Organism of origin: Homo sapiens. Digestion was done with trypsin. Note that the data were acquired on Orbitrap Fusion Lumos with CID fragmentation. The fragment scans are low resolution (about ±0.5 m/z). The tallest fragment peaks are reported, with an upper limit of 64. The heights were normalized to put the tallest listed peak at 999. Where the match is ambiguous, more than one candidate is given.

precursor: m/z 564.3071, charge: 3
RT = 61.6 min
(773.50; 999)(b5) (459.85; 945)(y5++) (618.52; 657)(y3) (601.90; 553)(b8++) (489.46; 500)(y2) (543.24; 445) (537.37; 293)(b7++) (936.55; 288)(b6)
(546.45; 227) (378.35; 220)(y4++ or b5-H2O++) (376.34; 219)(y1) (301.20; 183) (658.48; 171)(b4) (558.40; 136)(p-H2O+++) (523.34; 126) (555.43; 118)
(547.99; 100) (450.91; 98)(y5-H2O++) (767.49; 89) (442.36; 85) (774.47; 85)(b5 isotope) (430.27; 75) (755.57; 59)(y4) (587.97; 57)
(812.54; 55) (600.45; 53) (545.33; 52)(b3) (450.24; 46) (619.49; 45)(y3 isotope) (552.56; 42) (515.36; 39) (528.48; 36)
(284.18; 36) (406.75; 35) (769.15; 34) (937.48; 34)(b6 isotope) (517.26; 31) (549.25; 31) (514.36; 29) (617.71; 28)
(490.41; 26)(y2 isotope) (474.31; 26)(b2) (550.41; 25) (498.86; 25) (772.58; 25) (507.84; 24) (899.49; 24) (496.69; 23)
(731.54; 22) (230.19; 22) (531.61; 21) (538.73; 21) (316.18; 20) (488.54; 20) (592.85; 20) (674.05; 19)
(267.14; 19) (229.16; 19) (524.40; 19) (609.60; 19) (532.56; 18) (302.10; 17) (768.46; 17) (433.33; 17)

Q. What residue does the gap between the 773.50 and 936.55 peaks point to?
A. The spacing comes out at 163.05. That corresponds to tyrosine (Y), residue mass 163.06.

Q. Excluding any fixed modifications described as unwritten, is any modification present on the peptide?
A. Affirmative: a TMT 6/10/11-plex tag on the N-terminus and a TMT 6/10/11-plex tag on K10.

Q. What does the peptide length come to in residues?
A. 10 amino acid residues.

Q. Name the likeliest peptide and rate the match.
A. (+229.16)-DEAIDYHELK(+229.16)
Certainty: very strong, 99%

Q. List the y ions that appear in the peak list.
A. y1, y2, y3, y4 and y5.

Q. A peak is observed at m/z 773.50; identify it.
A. m/z 773.50 = b5; the first 5 residues (DEAID), charge 1+.

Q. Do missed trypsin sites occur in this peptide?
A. It has none.